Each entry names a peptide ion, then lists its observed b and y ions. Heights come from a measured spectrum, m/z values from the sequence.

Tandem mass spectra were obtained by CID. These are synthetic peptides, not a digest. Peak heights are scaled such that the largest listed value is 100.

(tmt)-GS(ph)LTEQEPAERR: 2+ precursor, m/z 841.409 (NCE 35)
287.192 3 b1
331.220 31 y2
443.230 4 y7++
454.190 12 b2
460.263 7 y3
558.276 4 y9++
567.274 3 b3
614.818 12 y10++
628.353 100 y5
668.322 8 b4
698.317 7 y11++
754.353 7 b11++
757.395 23 y6
797.364 48 b5
885.454 40 y7
925.423 8 b6
1014.496 16 y8
1054.466 59 b7
1115.544 9 y9
1222.555 2 b9
1228.628 11 y10
1351.598 26 b10
1395.626 4 y11
1507.699 16 b11

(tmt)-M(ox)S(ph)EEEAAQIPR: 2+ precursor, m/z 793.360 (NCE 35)
272.172 14 y2
377.206 13 b1
385.256 15 y3
457.241 2 y8++
513.314 9 y4
521.762 1 y9++
544.204 9 b2
584.352 20 y5
605.261 21 y10++
655.389 34 y6
673.247 9 b3
784.431 100 y7
802.289 5 b4
913.474 43 y8
931.332 17 b5
1002.369 10 b6
1042.516 62 y9
1073.406 12 b7
1201.465 10 b8
1209.515 12 y10
1314.549 25 b9
1411.601 12 b10

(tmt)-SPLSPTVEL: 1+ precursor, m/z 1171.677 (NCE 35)
527.339 20 b3
558.313 14 y5
614.371 54 b4
645.345 5 y6
711.424 2 b5
812.472 21 b6
855.482 39 y8
911.540 62 b7
1040.583 100 b8

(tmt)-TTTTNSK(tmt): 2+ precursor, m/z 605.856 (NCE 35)
331.218 40 b1
339.703 1 y4++
376.276 37 y1
432.266 30 b2
440.750 2 y6++
463.308 35 y2
533.313 36 b3
577.351 44 y3
634.361 19 b4
678.398 50 y4
748.404 27 b5
779.446 55 y5
835.436 24 b6
880.494 100 y6

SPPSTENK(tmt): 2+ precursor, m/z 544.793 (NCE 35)
185.092 14 b2
282.145 6 b3
369.177 9 b4
376.276 25 y1
452.750 100 y6++
470.225 12 b5
490.319 41 y2
501.277 69 y7++
599.267 19 b6
619.361 27 y3
713.310 5 b7
720.409 19 y4
807.441 17 y5
904.494 95 y6

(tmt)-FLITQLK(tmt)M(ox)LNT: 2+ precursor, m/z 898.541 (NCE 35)
377.239 29 b1
490.323 43 b2
603.407 57 b3
651.931 57 b7++
704.454 14 b4
725.449 29 b8++
781.991 57 b9++
832.513 43 b5
839.012 100 b10++
851.486 29 y5
945.597 29 b6
1092.628 14 y7
1193.676 43 y8
1306.760 14 y9